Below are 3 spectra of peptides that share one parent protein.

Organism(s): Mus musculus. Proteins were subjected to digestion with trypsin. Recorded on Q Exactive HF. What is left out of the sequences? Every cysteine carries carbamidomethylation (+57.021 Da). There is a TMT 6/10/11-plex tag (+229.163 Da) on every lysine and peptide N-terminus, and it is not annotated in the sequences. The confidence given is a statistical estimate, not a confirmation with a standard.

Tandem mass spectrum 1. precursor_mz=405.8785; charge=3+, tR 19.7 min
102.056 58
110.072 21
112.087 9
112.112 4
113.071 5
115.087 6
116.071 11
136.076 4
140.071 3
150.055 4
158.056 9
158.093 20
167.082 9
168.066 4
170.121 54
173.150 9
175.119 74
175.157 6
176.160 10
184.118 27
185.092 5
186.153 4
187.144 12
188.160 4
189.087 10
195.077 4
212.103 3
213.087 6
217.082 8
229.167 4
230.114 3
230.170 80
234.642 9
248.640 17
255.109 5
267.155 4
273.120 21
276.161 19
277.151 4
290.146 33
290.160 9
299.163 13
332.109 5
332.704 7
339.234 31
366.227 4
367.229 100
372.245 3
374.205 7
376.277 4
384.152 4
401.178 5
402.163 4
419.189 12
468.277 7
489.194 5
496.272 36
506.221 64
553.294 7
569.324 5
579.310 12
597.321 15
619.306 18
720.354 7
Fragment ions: y(1) +R 175.119, y(2) +D 290.146, y(3) +E 419.189, y(4) +S 506.221, y(5) +L 619.306, y(6) +T 720.354, b(1) +H 367.229, b(1)++ 184.118, b(2) +E 496.272, b(2)++ 248.640, b(3) +T 597.321, b(3)++ 299.163, y(1)-NH3 158.093, y(2)-NH3 273.120, y(3)-H2O 401.178, y(3)-NH3 402.163, y(4)-NH3 489.194, b(3)-H2O 579.310, b(3)-H2O++ 290.160, a(1) 339.234, a(2) 468.277, a(3) 569.324, internal SE-CO 189.087, internal SE 217.082, internal SED 332.109, Imm-E 102.056, Imm-H 110.072, Imm-R-NH3 112.087, intact tag 230.170
Likeliest peptide: HETLSEDR
How sure: high

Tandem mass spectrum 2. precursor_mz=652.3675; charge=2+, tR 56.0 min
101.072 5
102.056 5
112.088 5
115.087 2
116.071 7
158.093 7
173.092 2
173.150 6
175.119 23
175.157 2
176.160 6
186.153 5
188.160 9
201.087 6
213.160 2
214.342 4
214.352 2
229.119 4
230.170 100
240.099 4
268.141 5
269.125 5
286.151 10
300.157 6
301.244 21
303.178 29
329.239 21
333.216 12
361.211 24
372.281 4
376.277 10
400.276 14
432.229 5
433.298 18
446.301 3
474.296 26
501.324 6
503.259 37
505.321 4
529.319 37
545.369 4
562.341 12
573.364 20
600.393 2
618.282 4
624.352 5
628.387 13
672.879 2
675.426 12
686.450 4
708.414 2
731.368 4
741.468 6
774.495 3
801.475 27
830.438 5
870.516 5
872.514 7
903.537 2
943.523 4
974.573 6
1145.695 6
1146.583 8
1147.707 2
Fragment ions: y(1) +R 175.119, y(2) +Q 303.178, y(4) +AE 503.259, y(5) +D 618.282, y(6) +L 731.368, y(7) +V 830.438, y(8) +L 943.523, b(1) +M 361.211, b(2) +L 474.296, b(3) +V 573.364, b(4) +L 686.450, b(5) +D 801.475, b(6) +A 872.514, y(1)-NH3 158.093, y(2)-NH3 286.151, a(1) 333.216, a(2) 446.301, a(3) 545.369, internal LDA 300.157, Imm-Q 101.072, Imm-E 102.056, Imm-R-NH3 112.088, intact tag 230.170
Likeliest peptide: MLVLDAEQR
How sure: high
Probable second peptide in the scan: VAEVLEGK, 2+, precursor 651.91. Ions: y(1) 376.277, b(2) 400.276, y(2) 433.298, b(3) 529.319, y(3) 562.341, b(4) 628.387, y(4) 675.426, b(5) 741.468, y(5) 774.495, b(6) 870.516, y(6) 903.537, y(7) 974.573

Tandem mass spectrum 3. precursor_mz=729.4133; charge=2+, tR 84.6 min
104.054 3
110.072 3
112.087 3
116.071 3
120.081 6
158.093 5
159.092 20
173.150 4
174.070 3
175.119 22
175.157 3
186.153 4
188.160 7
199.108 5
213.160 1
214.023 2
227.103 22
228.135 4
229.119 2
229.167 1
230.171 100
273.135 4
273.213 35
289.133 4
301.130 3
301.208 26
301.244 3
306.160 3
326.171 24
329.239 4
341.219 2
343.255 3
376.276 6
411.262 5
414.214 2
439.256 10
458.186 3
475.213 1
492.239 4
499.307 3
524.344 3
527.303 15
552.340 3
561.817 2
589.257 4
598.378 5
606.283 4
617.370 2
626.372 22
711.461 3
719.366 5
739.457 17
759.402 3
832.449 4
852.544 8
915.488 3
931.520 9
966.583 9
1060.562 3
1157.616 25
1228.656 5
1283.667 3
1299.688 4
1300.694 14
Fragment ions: y(1) +R 175.119, y(2) +M 306.160, y(3) +W 492.239, y(4) +N 606.283, y(5) +L 719.366, y(6) +I 832.449, y(7) +V 931.520, y(8) +E 1060.562, y(9) +P 1157.616, b(1) +A 301.208, b(3) +PE 527.303, b(4) +V 626.372, b(5) +I 739.457, b(6) +L 852.544, b(7) +N 966.583, y(1)-NH3 158.093, y(2)-NH3 289.133, y(3)-NH3 475.213, y(4)-NH3 589.257, a(1) 273.213, a(3) 499.307, a(4) 598.378, a(5) 711.461, internal PE-CO 199.108, internal VI 213.160, internal PE 227.103, internal LN 228.135, internal EV 229.119, internal NW-CO 273.135, internal NW 301.130, internal PEV 326.171, internal ILN 341.219, internal LNW 414.214, internal PEVI 439.256, internal PEVIL 552.340, Imm-M 104.054, Imm-R-NH3 112.087, Imm-W 159.092, intact tag 230.171
Likeliest peptide: APEVILNWMR
How sure: high

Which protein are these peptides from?
Mitogen-activated protein kinase 12 (Mapk12, O08911).

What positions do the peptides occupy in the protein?
HETLSEDR (122-129), APEVILNWMR (193-202), MLVLDAEQR (291-299).

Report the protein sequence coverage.
7% of the protein: 27 of 367 residues.